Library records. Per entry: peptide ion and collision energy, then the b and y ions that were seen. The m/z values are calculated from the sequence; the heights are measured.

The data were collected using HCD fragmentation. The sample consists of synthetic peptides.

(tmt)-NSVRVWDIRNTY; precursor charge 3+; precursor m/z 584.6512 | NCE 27
182.081 3 y1
283.129 1 y2
343.711 6 b4^2
344.213 2 b1
431.245 2 b2
486.285 3 b6^2
543.798 100 b7^2
553.273 2 y4
600.340 4 b8^2
661.354 1 y10^2
666.357 57 y5
678.391 1 b9^2
781.384 5 y6
967.463 4 y7
1066.532 4 y8

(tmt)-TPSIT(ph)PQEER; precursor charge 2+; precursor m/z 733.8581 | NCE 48
175.119 95 y1
304.162 73 y2
331.218 100 b1
433.204 9 y3
515.303 54 b3
561.263 4 y4
628.387 18 b4
658.315 67 y5

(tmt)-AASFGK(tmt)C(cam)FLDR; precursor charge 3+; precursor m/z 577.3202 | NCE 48
175.119 100 y1
290.146 5 y2
301.207 28 b1
372.244 19 b2
403.230 3 y3
459.276 23 b3
510.816 17 b6^2
550.298 6 y4
590.831 5 b7^2
606.345 5 b4
636.342 2 y8^2
663.366 6 b5
664.365 2 b8^2
679.858 1 y9^2
710.329 3 y5
778.421 1 b10^2

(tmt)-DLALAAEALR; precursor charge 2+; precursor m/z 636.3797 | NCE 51
175.119 86 y1
288.203 7 y2
345.197 99 b1
359.240 18 y3
458.281 54 b2
488.283 3 y4
529.318 100 b3
559.320 4 y5
630.357 5 y6
642.402 69 b4
713.440 44 b5
743.441 2 y7
784.477 13 b6
814.478 3 y8
913.519 3 b7
927.562 7 y9

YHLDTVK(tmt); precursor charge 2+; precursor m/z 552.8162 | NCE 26
301.130 100 b2
376.276 20 y1
414.214 32 b3
471.285 43 y6^2
475.344 11 y2
529.241 10 b4
576.392 18 y3
630.288 4 b5
691.419 37 y4
729.357 5 b6
804.503 63 y5

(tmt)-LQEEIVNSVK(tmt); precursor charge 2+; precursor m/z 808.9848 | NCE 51
343.254 100 b1
376.276 38 y1
471.313 75 b2
475.344 8 y2
562.376 8 y3
600.355 72 b3
676.419 5 y4
729.398 69 b4
775.488 2 y5
842.482 10 b5
941.551 2 b6

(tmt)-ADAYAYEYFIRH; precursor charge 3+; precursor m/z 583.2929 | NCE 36
156.077 19 y1
286.669 5 y4^2
301.207 4 b1
312.178 12 y2
368.200 5 y5^2
416.234 30 b2
425.262 21 y3
487.271 72 b3
514.253 1 y7^2
572.330 35 y4
650.335 89 b4
721.372 100 b5
735.394 48 y5
796.901 2 b11^2
864.436 28 y6
884.435 16 b6
1013.478 12 b7
1027.500 11 y7
1098.537 4 y8
1176.541 2 b8

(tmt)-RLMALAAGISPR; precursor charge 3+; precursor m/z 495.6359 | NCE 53
175.119 79 y1
193.639 100 b1^2
250.181 24 b2^2
272.172 52 y2
315.702 38 b3^2
351.220 40 b4^2
359.204 33 y3
386.271 38 b1
407.762 41 b5^2
443.281 43 b6^2
472.288 9 y4
478.799 12 b7^2
499.355 10 b2
507.310 7 b8^2
529.309 34 y5
600.346 22 y6
630.396 24 b3
671.383 17 y7
701.433 21 b4
784.468 3 y8
814.517 9 b5
855.505 3 y9
885.554 7 b6
956.591 3 b7
1013.613 3 b8

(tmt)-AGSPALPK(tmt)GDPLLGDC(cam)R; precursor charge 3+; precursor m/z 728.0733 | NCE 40
175.119 21 y1
301.207 17 b1
335.150 73 y2
358.229 10 b2
445.261 26 b3
507.198 5 y4
542.314 1 b4
590.876 4 b8^2
613.351 36 b5
619.387 3 b9^2
620.282 4 y5
676.901 42 b10^2
725.427 3 b11^2
726.435 23 b6
728.893 13 y11^2
733.366 2 y6
781.969 3 b12^2
785.435 5 y12^2
830.419 100 y7
838.511 2 b13^2
869.480 3 y14^2
924.535 4 b15^2
941.506 2 y16^2
1002.467 3 y9
1004.551 1 b16^2
1456.778 5 y11

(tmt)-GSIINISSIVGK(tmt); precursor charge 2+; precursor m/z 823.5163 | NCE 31
287.192 13 b1
374.224 22 b2
376.276 29 y1
433.297 83 y2
487.308 64 b3
532.366 58 y3
600.392 55 b4
645.450 20 y4
714.435 56 b5
732.482 30 y5
819.514 100 y6
827.519 68 b6
914.551 23 b7
932.598 31 y7
1001.583 17 b8
1046.641 68 y8
1114.667 25 b9
1159.725 37 y9
1213.735 41 b10
1270.757 13 b11
1272.809 9 y10
1359.841 7 y11